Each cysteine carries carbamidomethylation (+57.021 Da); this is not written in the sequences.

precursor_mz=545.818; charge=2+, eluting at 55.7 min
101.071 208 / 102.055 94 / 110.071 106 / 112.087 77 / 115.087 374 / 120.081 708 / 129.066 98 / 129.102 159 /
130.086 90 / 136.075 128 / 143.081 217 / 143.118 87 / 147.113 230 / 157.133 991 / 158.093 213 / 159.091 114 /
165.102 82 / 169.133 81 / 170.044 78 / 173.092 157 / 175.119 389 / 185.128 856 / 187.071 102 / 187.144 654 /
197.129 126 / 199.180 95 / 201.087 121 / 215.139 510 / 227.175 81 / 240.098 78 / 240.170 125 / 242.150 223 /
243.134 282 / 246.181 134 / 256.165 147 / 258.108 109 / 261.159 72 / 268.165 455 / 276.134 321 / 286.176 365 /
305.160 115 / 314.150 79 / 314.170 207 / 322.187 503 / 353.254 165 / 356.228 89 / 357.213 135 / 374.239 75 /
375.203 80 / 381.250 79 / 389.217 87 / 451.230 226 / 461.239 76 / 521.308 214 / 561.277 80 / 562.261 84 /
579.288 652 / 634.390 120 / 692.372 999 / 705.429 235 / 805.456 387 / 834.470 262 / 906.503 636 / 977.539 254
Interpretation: LATLLQEFR
Probability correct: 99%
Monoisotopic mass: 1089.6182 Da | Intensity explained: 68% | Bonds covered: 8 of 8 | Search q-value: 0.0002 | Protein match: Transcriptional regulator, XRE family (Synpcc7942_0940, Q31PP9) | Neutral mass: 1089.621 Da
Ions assigned:
101.071 208 = Imm-Q / 102.055 94 = Imm-E / 110.071 106 = n/a / 112.087 77 = Imm-R-NH3 / 115.087 374 = n/a / 120.081 708 = Imm-F / 129.066 98 = n/a / 129.102 159 = n/a /
130.086 90 = n/a / 136.075 128 = n/a / 143.081 217 = n/a / 143.118 87 = n/a / 147.113 230 = n/a / 157.133 991 = a2 / 158.093 213 = y1-NH3 / 159.091 114 = n/a /
165.102 82 = n/a / 169.133 81 = n/a / 170.044 78 = n/a / 173.092 157 = int(AT) / 175.119 389 = y1 / 185.128 856 = b2 / 187.071 102 = n/a / 187.144 654 = int(TL-CO) /
197.129 126 = int(TL-H2O) / 199.180 95 = int(LL-CO) / 201.087 121 = n/a / 215.139 510 = int(TL) / 227.175 81 = int(LL) / 240.098 78 = int(QE-H2O) / 240.170 125 = n/a / 242.150 223 = int(LQ) /
243.134 282 = n/a / 246.181 134 = n/a / 256.165 147 = n/a / 258.108 109 = int(QE) / 261.159 72 = n/a / 268.165 455 = b3-H2O / 276.134 321 = n/a / 286.176 365 = b3 /
305.160 115 = y2-NH3 / 314.150 79 = n/a / 314.170 207 = n/a / 322.187 503 = y2 / 353.254 165 = n/a / 356.228 89 = n/a / 357.213 135 = n/a / 374.239 75 = n/a /
375.203 80 = n/a / 381.250 79 = b4-H2O / 389.217 87 = n/a / 451.230 226 = y3 / 461.239 76 = n/a / 521.308 214 = n/a / 561.277 80 = y4-H2O / 562.261 84 = y4-NH3 /
579.288 652 = y4 / 634.390 120 = n/a / 692.372 999 = y5 / 705.429 235 = n/a / 805.456 387 = y6 / 834.470 262 = n/a / 906.503 636 = y7 / 977.539 254 = y8

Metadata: Sample organism: Synechococcus elongatus PCC 7942 = FACHB-805. The sample: strain: PCC 7942; material: isolated thylakoid membranes; genotype: wild type; medium: BG11; treatment: growth light (40 µmol photons m-2 s-1); time: 14 days. Digested with trypsin. Run on Q Exactive.